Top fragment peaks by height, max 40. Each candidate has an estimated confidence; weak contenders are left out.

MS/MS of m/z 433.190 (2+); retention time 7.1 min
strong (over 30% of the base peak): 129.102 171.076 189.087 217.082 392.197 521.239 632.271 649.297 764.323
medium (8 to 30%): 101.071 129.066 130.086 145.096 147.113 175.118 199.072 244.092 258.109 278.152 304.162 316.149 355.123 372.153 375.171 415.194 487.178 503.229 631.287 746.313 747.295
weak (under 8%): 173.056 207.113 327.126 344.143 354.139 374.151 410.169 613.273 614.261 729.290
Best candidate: TDQENMK (confident)
Formula: C33H56N10O15S
Calculated monoisotopic mass: 864.3647 Da
Intensity explained: 79%
From protein: General substrate transporter (Amuc_0419, B2UNE5)
Protein positions: 2-8
Observed mass: 864.365 Da
Stretches of unproven order: none
Ions assigned:
| m/z | ion |
|---|---|
| 101.071 | imm. Q |
| 129.102 | y1-H2O |
| 130.086 | y1-NH3 |
| 147.113 | y1 |
| 189.087 | a2 |
| 199.072 | b2-H2O |
| 217.082 | b2 |
| 244.092 | DQ internal |
| 258.109 | QE internal |
| 278.152 | y2 |
| 316.149 | y5-H2O^2 |
| 327.126 | b3-H2O |
| 354.139 | QEN-H2O internal |
| 372.153 | QEN internal |
| 374.151 | y6-NH3^2 |
| 375.171 | y3-NH3 |
| 392.197 | y3 |
| 487.178 | DQEN internal |
| 503.229 | y4-H2O |
| 521.239 | y4 |
| 631.287 | y5-H2O |
| 632.271 | y5-NH3 |
| 649.297 | y5 |
| 746.313 | y6-H2O |
| 747.295 | y6-NH3 |
| 764.323 | y6 |

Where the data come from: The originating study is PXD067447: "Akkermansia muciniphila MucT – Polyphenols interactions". The sample was obtained from Akkermansia muciniphila ATCC BAA-835. Sample details: strain: MucT (ATCC BAA-835); material: cells; medium: basal medium; treatment: vehicle control; time: 21 h. Protein cleavage by trypsin. Instrument used: Orbitrap Exploris 480. Fragmentation used: HCD.